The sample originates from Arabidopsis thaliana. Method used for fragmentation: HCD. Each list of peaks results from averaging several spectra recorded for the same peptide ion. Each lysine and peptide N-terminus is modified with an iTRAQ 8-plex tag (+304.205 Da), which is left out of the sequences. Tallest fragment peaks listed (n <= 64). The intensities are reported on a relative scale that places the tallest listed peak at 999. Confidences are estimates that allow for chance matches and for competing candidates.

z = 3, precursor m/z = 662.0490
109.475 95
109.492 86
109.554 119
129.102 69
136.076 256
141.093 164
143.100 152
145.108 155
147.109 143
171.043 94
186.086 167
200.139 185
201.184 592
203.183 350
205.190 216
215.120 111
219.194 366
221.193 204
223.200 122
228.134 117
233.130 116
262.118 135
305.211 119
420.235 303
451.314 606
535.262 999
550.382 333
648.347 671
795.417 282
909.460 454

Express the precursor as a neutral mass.
(m/z − 1.00728) × 3 = 1983.125 Da.

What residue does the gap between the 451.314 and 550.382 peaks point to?
The observed gap, 99.068, agrees with the residue mass of valine (V), 99.068.

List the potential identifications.
DDLFNINANIVK, probability 99%

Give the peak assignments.
451.314  y1
550.382  y2
420.235  b1
535.262  b2
648.347  b3
795.417  b4
909.460  b5
186.086  internal-NA
200.139  internal-NI-28
228.134  internal-NI
262.118  internal-FN
305.211  tag ion

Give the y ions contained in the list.
y1 and y2.

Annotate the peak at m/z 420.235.
Assignment for m/z 420.235: b1, i.e. the first residue (D), charge 1+.

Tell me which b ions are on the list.
b1, b2, b3, b4 and b5.

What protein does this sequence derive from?
Malate dehydrogenase, chloroplastic (At3g47520, Q9SN86), residues 169 to 180.